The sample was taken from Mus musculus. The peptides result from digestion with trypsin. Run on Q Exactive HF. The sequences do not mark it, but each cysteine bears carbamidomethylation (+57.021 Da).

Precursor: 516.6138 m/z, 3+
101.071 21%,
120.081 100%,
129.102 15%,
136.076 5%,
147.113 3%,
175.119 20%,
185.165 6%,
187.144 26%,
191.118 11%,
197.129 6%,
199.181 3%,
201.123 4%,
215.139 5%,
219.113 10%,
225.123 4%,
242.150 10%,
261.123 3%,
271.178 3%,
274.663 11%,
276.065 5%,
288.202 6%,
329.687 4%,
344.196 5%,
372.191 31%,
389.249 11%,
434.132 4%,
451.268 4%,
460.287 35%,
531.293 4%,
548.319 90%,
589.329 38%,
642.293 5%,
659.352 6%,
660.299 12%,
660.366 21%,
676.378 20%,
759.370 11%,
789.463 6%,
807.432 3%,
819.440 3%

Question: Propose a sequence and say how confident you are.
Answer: LLCDSAVLQPYLR (confidence 0.99)

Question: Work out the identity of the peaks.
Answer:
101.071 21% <imm Q>,
120.081 100% <?>,
129.102 15% <?>,
136.076 5% <imm Y>,
147.113 3% <?>,
175.119 20% <y1>,
185.165 6% <?>,
187.144 26% <?>,
191.118 11% <?>,
197.129 6% <?>,
199.181 3% <a2>,
201.123 4% <?>,
215.139 5% <?>,
219.113 10% <?>,
225.123 4% <?>,
242.150 10% <?>,
261.123 3% <?>,
271.178 3% <y2-NH3>,
274.663 11% <y4^2>,
276.065 5% <?>,
288.202 6% <y2>,
329.687 4% <?>,
344.196 5% <?>,
372.191 31% <?>,
389.249 11% <?>,
434.132 4% <int CDSA>,
451.268 4% <y3>,
460.287 35% <?>,
531.293 4% <y4-NH3>,
548.319 90% <y4>,
589.329 38% <?>,
642.293 5% <b6-H2O>,
659.352 6% <y5-NH3>,
660.299 12% <b6>,
660.366 21% <?>,
676.378 20% <y5>,
759.370 11% <b7>,
789.463 6% <y6>,
807.432 3% <?>,
819.440 3% <?>

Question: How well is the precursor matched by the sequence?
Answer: Taking 516.6132 as the calculated m/z, the error equals +1.2 ppm.

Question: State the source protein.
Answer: E3 ubiquitin-protein ligase UBR5 (Ubr5, Q80TP3), residues 1085 to 1097.